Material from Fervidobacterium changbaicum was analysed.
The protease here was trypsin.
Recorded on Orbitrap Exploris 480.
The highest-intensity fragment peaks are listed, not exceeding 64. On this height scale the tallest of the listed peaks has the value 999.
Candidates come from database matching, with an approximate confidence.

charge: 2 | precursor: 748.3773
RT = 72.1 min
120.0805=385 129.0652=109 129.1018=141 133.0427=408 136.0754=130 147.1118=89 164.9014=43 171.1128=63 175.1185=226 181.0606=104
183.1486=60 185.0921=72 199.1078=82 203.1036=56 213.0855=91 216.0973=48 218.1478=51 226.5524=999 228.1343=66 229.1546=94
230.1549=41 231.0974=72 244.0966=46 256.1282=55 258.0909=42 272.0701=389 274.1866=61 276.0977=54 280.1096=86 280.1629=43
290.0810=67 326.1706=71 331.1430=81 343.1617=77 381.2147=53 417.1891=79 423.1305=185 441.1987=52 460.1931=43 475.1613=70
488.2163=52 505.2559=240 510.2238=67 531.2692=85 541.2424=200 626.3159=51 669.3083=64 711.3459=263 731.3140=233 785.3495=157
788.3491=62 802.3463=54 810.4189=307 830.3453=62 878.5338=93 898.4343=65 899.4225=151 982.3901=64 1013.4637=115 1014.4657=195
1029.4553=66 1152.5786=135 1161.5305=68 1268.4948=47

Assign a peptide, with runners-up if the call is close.
ETIDNIVGIC(+57.02)YAK (prob. 0.99)

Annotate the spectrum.
m/z 129.1018: y1-H2O
m/z 133.0427: immonium C(cam)
m/z 136.0754: immonium Y
m/z 147.1118: y1
m/z 203.1036: a2
m/z 213.0855: b2-H2O
m/z 218.1478: y2
m/z 231.0974: b2
m/z 326.1706: b3-H2O
m/z 331.1430: internal GIC(+57.02)
m/z 343.1617: internal IDN
m/z 381.2147: y3
m/z 441.1987: b4-H2O
m/z 541.2424: y4
m/z 669.3083: b6-NH3
m/z 711.3459: y6
m/z 810.4189: y7
m/z 1152.5786: y10